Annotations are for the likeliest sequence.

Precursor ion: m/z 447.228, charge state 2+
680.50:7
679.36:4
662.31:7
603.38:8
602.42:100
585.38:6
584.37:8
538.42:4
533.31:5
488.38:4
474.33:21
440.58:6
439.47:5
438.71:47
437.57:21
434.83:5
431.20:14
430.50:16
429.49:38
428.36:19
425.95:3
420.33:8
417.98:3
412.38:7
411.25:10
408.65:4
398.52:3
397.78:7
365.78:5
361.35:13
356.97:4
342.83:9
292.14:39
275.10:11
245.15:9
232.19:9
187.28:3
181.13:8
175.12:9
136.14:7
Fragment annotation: [(175.12, "y1 +R"), (232.19, "y2 +G"), (361.35, "y3 +E"), (474.33, "y4 +I"), (602.42, "y5 +Q"), (365.78, "y6²⁺ +Q"), (292.14, "b2 +YQ"), (420.33, "b3 +Q"), (533.31, "b4 +I"), (662.31, "b5 +E"), (584.37, "y5-H2O"), (275.10, "b2-NH3"), (438.71, "precursor-H2O²⁺"), (603.38, "y5 iso1")]
Interpretation: YQQIEGR
Assignment confidence: confident
Close rivals: nothing close
Mods: none
Molecular formula: C38H60N12O13
Monoisotopic mass: 892.4403 Da
Intensity explained: 56%
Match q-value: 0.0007
Measured neutral mass: 892.441 Da
Residues whose order the peaks leave open: none

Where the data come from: The study's record names Bathymodiolus thermophilus and Bathymodiolus azoricus. Sample details: material: gill tissue. Digested with trypsin. Fragment tolerance: 0.5 m/z.